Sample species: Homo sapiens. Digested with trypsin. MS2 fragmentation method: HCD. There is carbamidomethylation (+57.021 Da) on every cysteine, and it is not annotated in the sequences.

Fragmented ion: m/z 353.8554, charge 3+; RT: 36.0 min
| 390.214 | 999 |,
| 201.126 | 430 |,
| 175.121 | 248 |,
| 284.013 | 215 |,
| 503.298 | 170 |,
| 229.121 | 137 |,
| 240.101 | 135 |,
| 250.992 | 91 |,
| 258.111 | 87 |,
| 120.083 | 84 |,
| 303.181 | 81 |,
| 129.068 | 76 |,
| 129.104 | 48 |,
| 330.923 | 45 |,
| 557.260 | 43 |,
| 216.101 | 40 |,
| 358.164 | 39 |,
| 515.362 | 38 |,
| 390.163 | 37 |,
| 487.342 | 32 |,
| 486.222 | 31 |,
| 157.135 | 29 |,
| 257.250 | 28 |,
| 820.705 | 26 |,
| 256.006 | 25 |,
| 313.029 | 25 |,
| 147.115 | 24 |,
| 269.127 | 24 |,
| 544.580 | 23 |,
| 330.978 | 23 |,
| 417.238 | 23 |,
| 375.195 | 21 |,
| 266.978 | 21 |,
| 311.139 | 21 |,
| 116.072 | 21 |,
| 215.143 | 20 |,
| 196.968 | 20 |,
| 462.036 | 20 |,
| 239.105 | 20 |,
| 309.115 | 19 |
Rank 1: DLEQAISQR (99%)
Theoretical neutral mass: 1058.5356 Da | Precursor error: +8.2 ppm | Intensity explained: 69% | From protein: Transcription factor p65 (RELA, Q04206) | Protein positions: 125-133 | Neutral mass: 1058.544 Da | Order taken from the database: D1-L2
Annotated peaks:
- 175.12: y1 +R
- 303.18: y2 +Q
- 390.21: y3 +S
- 503.30: y4 +I
- 229.12: b2 +DL
- 358.16: b3 +E
- 486.22: b4 +Q
- 557.26: b5 +A
- 201.13: a2
- 216.10: internal-SQ
- 240.10: internal-EQ-18
- 258.11: internal-EQ